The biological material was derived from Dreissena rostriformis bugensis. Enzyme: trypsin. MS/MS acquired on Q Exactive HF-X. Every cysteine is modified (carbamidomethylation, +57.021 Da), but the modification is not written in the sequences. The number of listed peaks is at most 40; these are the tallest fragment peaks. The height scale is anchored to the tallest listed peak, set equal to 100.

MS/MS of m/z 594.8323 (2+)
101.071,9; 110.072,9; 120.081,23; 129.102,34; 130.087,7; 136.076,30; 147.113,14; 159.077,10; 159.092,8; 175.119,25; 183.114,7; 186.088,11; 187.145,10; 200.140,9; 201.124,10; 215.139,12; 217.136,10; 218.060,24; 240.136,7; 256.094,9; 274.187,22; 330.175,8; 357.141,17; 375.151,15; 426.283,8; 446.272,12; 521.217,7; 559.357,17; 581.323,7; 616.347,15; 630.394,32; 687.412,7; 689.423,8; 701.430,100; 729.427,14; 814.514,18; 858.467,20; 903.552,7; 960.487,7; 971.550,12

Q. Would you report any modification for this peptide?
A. None to report.

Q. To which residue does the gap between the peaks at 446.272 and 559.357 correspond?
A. The observed gap, 113.085, agrees with the residue mass of leucine or isoleucine (L/I), 113.084.

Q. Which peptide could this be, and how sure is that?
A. GTDTIAAIVTAR
Confidence: 99%

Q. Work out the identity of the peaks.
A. {"y(7)": 701.430, "y(6)": 630.394, "y(1)": 175.119, "y(8)": 814.514, "b(4)-H2O": 357.141, "y(5)": 559.357, "b(4)": 375.151, "int(TI)": 215.139, "y(4)": 446.272, "int(TI-CO)": 187.145, "int(VT)": 201.124, "b(2)": 159.077, "b(3)-H2O": 256.094, "y(3)-NH3": 330.175, "int(VT-H2O)": 183.114}

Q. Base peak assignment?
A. m/z 701.430 is identified as y(7), representing the last 7 residues (AAIVTAR), charge 1+.